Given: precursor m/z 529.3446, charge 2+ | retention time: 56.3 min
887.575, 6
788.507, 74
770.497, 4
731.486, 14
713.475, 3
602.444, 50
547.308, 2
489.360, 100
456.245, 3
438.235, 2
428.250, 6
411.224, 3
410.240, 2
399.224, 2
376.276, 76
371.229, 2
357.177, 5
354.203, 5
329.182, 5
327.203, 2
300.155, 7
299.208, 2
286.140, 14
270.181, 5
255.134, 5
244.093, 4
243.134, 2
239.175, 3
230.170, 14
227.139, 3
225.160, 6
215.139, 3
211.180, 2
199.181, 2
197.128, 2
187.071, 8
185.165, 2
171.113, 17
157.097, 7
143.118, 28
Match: GLVGEIIK[TMT6plex] - 0.99
Monoisotopic mass: 1056.6746 Da; Error: +0.1 ppm; Cleavages seen: 6 of 7; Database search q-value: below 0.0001; Residues whose order the peaks leave open: G1-L2
Fragment matches: a_2 143.118, int. VG 157.097, b_2 171.113, int. GE 187.071, int. EI-CO 215.139, intact tag 230.170, int. EI 243.134, b_3 270.181, int. VGE 286.140, a_4 299.208, int. GEI 300.155, b_4 327.203, y_1 376.276, int. LVGE 399.224, a_5 428.250, b_5-H2O 438.235, b_5 456.245, y_2 489.360, y_3 602.444, y_4-H2O 713.475, y_4 731.486, y_5-H2O 770.497, y_5 788.507, y_6 887.575

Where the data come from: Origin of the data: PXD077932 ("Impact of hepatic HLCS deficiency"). Sampled organism(s): Mus musculus. Enzyme used for proteolysis: trypsin. Instrument: Orbitrap Fusion Lumos; fragmentation: HCD.